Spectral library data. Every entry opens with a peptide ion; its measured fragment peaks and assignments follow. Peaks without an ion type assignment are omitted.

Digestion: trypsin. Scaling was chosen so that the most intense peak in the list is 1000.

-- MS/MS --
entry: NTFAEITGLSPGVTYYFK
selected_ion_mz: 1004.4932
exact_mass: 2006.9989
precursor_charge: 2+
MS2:
434.204 / 350 b4
449.198 / 352 int. TFAE
457.236 / 294 y3
545.239 / 233 b5-H2O
546.225 / 615 b5-NH3
563.244 / 899 b5
676.326 / 493 b6
760.359 / 418 b7-NH3
777.380 / 501 b7
814.928 / 210 y15-NH3++
816.383 / 690 b8-H2O
820.431 / 277 y6
896.955 / 379 y16++
930.468 / 246 b9-NH3
947.469 / 233 b9
974.492 / 912 y8
1034.513 / 292 b10
1061.534 / 1000 y9
1188.580 / 291 b12
1332.681 / 446 y12
Reliability: 90%

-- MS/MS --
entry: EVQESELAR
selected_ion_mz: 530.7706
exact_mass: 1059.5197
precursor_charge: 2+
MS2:
329.187 / 26 a3
342.222 / 71 y3-NH3
359.245 / 126 y3
407.712 / 55 y7-H2O++
457.739 / 43 y8-NH3++
466.245 / 40 y8++
488.289 / 102 y4
557.307 / 45 y5-H2O
575.319 / 683 y5
686.353 / 149 y6-H2O
704.359 / 883 y6
814.412 / 119 y7-H2O
815.391 / 336 b7
832.416 / 1000 y7
Reliability: 99%

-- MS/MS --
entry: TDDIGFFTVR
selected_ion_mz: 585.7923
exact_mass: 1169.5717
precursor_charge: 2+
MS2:
217.079 / 40 b2
332.107 / 297 b3
375.229 / 11 y3
522.295 / 116 y4
535.274 / 36 y9++
669.370 / 212 y5
726.388 / 1000 y6
839.478 / 156 y7
954.499 / 496 y8
1051.496 / 31 y9-H2O
Reliability: 99%